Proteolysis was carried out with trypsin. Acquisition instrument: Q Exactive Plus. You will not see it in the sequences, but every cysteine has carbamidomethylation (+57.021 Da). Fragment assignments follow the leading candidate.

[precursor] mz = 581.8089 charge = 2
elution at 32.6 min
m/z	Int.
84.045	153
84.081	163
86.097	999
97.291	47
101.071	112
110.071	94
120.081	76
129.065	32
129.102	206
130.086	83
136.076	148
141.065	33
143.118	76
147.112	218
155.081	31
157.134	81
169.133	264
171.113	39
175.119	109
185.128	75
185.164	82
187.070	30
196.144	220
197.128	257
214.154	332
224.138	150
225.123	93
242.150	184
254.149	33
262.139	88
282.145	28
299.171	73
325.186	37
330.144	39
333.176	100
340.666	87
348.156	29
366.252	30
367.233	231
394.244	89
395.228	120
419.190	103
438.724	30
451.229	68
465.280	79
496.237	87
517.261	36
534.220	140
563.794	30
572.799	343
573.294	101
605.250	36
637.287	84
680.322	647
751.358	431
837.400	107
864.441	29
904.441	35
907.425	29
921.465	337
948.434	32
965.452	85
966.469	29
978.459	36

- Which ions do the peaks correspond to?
  y1 +K 147.112, y2 +D 262.139, y3 +A 333.176, y4 +Y 496.237, y6 +PS 680.322, y6²⁺ 340.666, y7 +A 751.358, y8 +L 864.441, y9 +G 921.465, b2 +QL 242.150, b3 +G 299.171, y1-H2O 129.102, y1-NH3 130.086, y9-NH3 904.441, b2-H2O 224.138, b2-NH3 225.123, b3-NH3 282.145, b4-H2O 394.244, b4-NH3 395.228, b5-H2O 465.280, a1 101.071, a2 214.154, prec-H2O²⁺ 572.799, prec-NH3²⁺ 573.294, LG-CO internal 143.118, LA-CO internal 157.134, LG internal 171.113, LA internal 185.128, AD internal 187.070, PSY-H2O internal 330.144, PSY internal 348.156, APSY internal 419.190, PSYAD internal 534.220, Q-NH3 immonium 84.045, K-NH3 immonium 84.081, L/I immonium 86.097, Y immonium 136.076

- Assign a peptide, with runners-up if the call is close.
  1. QLGLAPSYADK: confident, 99%